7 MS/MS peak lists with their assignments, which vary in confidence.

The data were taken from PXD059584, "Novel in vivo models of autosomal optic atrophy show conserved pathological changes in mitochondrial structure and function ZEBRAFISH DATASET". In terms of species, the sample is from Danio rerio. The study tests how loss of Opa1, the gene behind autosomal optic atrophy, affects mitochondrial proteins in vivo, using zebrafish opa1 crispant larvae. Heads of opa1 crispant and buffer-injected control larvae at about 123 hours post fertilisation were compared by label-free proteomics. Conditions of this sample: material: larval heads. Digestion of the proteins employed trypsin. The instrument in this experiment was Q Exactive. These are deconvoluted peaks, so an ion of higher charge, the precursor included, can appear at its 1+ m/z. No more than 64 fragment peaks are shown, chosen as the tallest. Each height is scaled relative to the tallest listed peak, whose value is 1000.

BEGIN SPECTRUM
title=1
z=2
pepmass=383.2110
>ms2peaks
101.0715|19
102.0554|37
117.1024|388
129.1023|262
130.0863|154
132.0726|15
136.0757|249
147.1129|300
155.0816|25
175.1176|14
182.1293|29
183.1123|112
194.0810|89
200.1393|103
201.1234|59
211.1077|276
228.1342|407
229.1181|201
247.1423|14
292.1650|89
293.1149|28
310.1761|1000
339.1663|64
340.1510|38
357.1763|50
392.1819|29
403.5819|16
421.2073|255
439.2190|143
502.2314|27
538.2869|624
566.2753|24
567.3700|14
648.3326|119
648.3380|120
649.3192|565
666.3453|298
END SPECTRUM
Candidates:
1. VAGDLYK (confidence 50%)
Interpreted peaks: y1-H2O = 129.1023, y1-NH3 = 130.0863, Imm-Y = 136.0757, y1 = 147.1129, a3 = 200.1393, internal DL-CO = 201.1234, b3 = 228.1342, internal DL = 229.1181, y2-H2O = 292.1650, y2 = 310.1761, internal AGDL = 357.1763, internal DLY = 392.1819, y4 = 538.2869, y6-H2O = 648.3326, y6-NH3 = 649.3192, y6 = 666.3453

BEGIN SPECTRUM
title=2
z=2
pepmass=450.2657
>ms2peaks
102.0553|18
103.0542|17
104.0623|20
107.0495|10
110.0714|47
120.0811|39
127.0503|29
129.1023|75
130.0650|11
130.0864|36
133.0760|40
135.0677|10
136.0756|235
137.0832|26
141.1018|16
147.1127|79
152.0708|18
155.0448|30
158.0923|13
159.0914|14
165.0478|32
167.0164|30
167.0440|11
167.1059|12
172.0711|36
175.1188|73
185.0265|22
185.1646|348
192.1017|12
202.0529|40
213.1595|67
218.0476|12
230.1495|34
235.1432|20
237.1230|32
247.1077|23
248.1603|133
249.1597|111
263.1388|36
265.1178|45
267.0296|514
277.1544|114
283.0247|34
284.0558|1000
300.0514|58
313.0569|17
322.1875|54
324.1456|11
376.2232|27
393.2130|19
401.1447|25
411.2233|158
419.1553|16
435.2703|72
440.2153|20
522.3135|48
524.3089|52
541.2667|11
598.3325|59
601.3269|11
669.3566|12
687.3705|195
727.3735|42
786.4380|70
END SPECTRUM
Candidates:
1. IVYLYTK (confidence 95%)
Mods: none
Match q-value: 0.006
Order not shown by the fragments: none
Interpreted peaks: y1-H2O = 129.1023, y1-NH3 = 130.0864, Imm-Y = 136.0756, y1 = 147.1127, a2 = 185.1646, b2 = 213.1595, y2-H2O = 230.1495, y2 = 248.1603, b3 = 376.2232, y3-H2O = 393.2130, y3 = 411.2233, internal YLY = 440.2153, y4 = 524.3089, internal YLYT = 541.2667, y5-H2O = 669.3566, y5 = 687.3705, y6 = 786.4380

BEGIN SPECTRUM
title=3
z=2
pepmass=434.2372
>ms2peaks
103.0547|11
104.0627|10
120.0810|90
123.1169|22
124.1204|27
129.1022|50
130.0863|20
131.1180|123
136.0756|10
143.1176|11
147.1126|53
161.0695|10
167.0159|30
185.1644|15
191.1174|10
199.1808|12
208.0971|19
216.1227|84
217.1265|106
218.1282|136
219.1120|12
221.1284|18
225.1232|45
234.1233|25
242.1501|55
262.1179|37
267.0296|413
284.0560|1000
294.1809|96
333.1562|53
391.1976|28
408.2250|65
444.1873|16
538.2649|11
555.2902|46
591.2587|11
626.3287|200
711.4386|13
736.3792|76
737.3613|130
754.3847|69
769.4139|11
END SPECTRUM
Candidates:
1. IQAFNFK (confidence 90%)
Mods: none
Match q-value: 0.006
Order not shown by the fragments: none
Interpreted peaks: Imm-F = 120.0810, y1-H2O = 129.1022, y1-NH3 = 130.0863, y1 = 147.1126, b2-NH3 = 225.1232, b2 = 242.1501, y2 = 294.1809, internal AFN = 333.1562, y3-NH3 = 391.1976, y3 = 408.2250, y4-NH3 = 538.2649, y4 = 555.2902, y5 = 626.3287, y6-NH3 = 737.3613, y6 = 754.3847

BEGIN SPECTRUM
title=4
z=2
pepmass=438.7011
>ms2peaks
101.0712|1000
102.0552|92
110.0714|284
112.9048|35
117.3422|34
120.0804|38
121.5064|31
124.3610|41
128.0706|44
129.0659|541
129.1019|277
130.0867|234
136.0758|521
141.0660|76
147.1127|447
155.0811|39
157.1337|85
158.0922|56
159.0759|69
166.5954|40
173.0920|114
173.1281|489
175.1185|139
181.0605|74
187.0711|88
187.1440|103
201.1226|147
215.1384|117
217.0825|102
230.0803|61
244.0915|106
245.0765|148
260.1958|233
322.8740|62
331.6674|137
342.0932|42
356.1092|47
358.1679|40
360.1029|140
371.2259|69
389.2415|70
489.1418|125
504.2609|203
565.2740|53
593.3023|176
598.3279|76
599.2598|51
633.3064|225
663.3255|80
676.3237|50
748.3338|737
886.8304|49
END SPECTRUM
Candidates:
1. GADEDELK (confidence 95%)
Mods: none
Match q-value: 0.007
Order not shown by the fragments: G1-A2
Interpreted peaks: a2 = 101.0712, Imm-E = 102.0552, b2 = 129.0659, y1-H2O = 129.1019, y1-NH3 = 130.0867, y1 = 147.1127, internal AD-CO = 159.0759, internal AD = 187.0711, internal DE-CO = 217.0825, b3 = 244.0915, internal DE = 245.0765, y2 = 260.1958, internal DED-H2O = 342.0932, internal DED = 360.1029, y3-H2O = 371.2259, y3 = 389.2415, internal DEDE = 489.1418, y4 = 504.2609, y5 = 633.3064, y6 = 748.3338

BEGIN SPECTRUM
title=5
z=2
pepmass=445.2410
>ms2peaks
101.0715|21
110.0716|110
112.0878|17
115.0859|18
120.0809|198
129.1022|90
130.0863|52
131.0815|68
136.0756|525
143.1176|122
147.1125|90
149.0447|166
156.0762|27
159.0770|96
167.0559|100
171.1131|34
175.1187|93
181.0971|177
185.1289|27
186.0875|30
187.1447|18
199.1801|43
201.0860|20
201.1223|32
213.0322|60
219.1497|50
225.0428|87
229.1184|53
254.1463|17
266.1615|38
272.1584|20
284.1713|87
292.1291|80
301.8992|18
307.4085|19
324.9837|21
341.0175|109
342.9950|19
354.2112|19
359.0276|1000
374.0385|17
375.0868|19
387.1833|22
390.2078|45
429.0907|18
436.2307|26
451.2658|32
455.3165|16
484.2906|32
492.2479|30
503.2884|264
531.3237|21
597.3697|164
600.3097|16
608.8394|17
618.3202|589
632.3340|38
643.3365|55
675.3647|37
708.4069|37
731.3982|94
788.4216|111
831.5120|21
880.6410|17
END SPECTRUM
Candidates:
1. TGIDLQSR (confidence 90%)
Mods: none
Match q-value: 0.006
Order not shown by the fragments: Q6-S7
Interpreted peaks: Imm-Q = 101.0715, Imm-R-NH3 = 112.0878, a2 = 131.0815, b2 = 159.0770, y1 = 175.1187, b3-H2O = 254.1463, b3 = 272.1584, b4 = 387.1833, y3 = 390.2078, precursor-H2O 2+ = 436.2307, y4 = 503.2884, y5-H2O = 600.3097, y5 = 618.3202, y6 = 731.3982, y7 = 788.4216

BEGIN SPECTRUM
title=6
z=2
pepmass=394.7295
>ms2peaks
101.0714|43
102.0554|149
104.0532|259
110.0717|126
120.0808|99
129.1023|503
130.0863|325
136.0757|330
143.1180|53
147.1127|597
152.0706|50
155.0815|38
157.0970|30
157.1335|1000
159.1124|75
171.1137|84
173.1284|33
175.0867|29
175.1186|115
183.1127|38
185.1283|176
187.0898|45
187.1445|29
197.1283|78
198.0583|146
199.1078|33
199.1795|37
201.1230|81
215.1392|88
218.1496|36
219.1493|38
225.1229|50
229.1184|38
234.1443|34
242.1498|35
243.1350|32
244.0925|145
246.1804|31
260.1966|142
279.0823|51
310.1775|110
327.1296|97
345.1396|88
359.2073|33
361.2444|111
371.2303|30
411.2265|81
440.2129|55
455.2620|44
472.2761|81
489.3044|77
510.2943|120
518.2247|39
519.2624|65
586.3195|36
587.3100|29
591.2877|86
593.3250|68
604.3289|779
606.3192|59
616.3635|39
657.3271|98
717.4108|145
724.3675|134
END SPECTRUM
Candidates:
1. ALDQTLK (confidence 95%)
Mods: none
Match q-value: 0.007
Order not shown by the fragments: none
Interpreted peaks: Imm-Q = 101.0714, y1-H2O = 129.1023, y1-NH3 = 130.0863, y1 = 147.1127, a2 = 157.1335, b2 = 185.1283, internal TL-CO = 187.1445, internal TL-H2O = 197.1283, internal LD-CO = 201.1230, internal TL = 215.1392, internal LD = 229.1184, internal DQ = 244.0925, y2 = 260.1966, internal DQT-H2O = 327.1296, internal DQT = 345.1396, y6 2+ = 359.2073, y3 = 361.2444, y4-NH3 = 472.2761, y4 = 489.3044, y5-H2O = 586.3195, y5 = 604.3289, y6 = 717.4108

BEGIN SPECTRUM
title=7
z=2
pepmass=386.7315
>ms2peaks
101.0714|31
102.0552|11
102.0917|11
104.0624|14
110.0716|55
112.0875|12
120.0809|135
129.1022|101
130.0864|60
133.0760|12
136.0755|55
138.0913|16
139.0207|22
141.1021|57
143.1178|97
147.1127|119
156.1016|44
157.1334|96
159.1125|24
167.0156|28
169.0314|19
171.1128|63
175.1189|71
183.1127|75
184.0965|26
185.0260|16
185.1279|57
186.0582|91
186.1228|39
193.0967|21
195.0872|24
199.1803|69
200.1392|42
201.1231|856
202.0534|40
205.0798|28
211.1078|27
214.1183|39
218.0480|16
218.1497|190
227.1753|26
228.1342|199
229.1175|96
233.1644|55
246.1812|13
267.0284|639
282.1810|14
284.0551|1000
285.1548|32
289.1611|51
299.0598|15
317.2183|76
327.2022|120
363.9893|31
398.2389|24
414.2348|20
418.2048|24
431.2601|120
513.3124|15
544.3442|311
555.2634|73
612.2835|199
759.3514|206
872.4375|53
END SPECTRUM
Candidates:
1. DLLNVAK (confidence 90%)
Mods: none
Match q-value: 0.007
Order not shown by the fragments: D1-L2
Interpreted peaks: y1-H2O = 129.1022, y1-NH3 = 130.0864, y1 = 147.1127, y2-H2O = 200.1392, a2 = 201.1231, b2-H2O = 211.1078, y2 = 218.1497, b2 = 229.1175, internal NVA = 285.1548, y3 = 317.2183, internal LNV = 327.2022, internal LNVA = 398.2389, y4-NH3 = 414.2348, y4 = 431.2601, y5 = 544.3442